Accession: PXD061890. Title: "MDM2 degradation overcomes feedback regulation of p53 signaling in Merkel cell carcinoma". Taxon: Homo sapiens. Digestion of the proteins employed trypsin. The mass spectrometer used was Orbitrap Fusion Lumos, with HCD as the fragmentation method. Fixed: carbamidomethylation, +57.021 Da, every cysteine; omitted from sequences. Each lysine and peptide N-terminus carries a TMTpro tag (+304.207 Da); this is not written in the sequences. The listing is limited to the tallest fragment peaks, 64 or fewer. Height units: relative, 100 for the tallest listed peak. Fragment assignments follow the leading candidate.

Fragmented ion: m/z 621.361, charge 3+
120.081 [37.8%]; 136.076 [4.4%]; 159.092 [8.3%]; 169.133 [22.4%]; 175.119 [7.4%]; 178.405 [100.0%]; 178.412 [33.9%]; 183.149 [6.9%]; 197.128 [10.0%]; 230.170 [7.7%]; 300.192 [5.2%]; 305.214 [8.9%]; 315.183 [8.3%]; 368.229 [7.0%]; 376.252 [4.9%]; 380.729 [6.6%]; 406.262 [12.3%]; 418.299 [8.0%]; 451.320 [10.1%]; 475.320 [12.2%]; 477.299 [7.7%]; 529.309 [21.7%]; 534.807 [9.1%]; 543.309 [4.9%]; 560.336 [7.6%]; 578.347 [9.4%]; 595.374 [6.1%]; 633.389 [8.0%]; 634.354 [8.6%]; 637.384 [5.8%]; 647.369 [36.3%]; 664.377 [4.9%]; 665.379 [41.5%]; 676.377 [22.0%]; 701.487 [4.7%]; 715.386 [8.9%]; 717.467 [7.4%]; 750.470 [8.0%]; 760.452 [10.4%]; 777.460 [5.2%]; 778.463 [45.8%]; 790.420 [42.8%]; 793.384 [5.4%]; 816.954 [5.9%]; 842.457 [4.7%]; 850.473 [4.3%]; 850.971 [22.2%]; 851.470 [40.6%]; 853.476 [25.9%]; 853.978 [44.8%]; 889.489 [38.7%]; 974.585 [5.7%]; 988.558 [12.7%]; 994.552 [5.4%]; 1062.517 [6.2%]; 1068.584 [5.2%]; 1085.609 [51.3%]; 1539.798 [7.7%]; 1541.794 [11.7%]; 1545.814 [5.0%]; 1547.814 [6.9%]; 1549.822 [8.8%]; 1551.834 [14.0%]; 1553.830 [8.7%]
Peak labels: y1 +K at 451.32, y3 +SG at 595.37, y7 at 1062.52, b1 +A at 376.25, b2 +V at 475.32, b4 +LL at 701.49, y3-NH3 at 578.35, whole tag at 305.21
Possible sequences:
  AVLLVGLCDSGK with a sodium ion in place of a proton (+21.982 Da); the site is not settled - 40%
  something unlisted - 60%
Precursor neutral mass: 1861.061 Da